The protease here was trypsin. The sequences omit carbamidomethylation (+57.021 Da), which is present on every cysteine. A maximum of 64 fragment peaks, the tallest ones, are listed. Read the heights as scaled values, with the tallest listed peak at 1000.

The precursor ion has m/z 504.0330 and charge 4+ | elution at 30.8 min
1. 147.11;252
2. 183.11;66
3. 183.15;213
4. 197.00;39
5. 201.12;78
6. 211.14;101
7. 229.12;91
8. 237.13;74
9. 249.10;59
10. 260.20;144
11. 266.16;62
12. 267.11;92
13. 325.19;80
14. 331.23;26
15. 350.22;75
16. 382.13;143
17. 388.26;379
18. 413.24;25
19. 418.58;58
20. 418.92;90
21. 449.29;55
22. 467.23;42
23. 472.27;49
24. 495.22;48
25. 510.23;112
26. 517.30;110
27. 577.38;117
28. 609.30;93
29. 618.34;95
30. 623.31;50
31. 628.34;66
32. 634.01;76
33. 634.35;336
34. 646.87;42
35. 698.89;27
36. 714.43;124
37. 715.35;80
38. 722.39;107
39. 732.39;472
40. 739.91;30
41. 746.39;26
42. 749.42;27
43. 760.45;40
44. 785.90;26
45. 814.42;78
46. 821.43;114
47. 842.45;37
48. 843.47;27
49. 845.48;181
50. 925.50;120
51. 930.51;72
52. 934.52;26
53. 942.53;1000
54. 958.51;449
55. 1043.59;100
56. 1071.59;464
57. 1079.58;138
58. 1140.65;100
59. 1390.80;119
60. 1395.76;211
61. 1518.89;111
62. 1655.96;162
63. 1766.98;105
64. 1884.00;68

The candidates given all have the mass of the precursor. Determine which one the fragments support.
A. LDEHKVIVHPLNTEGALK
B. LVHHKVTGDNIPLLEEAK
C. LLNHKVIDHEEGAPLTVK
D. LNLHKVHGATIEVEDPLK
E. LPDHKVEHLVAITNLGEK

Candidate A, LDEHKVIVHPLNTEGALK.

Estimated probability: 0.99
Fragment annotation: int PL-28 at 183.15, a2 at 201.12, int PL at 211.14, b2 at 229.12, int VH at 237.13, int EH-18 at 249.10, y2 at 260.20, int HK at 266.16, int EH at 267.11, int PLN at 325.19, y3 at 331.23, int IVH at 350.22, int DEH at 382.13, y4 at 388.26, int VIVH at 449.29, a4 at 467.23, b4 at 495.22, int DEHK at 510.23, y5 at 517.30, y6 at 618.34, b5 at 623.31, y17^3 at 634.01, b6 at 722.39, y7 at 732.39, b13-18^2 at 739.91, y8 at 845.48, y9-17 at 925.50, b8 at 934.52, y9 at 942.53, a9 at 1043.59, b9 at 1071.59, y10 at 1079.58, y13 at 1390.80, b12 at 1395.76, y14 at 1518.89, y15 at 1655.96, y16-18 at 1766.98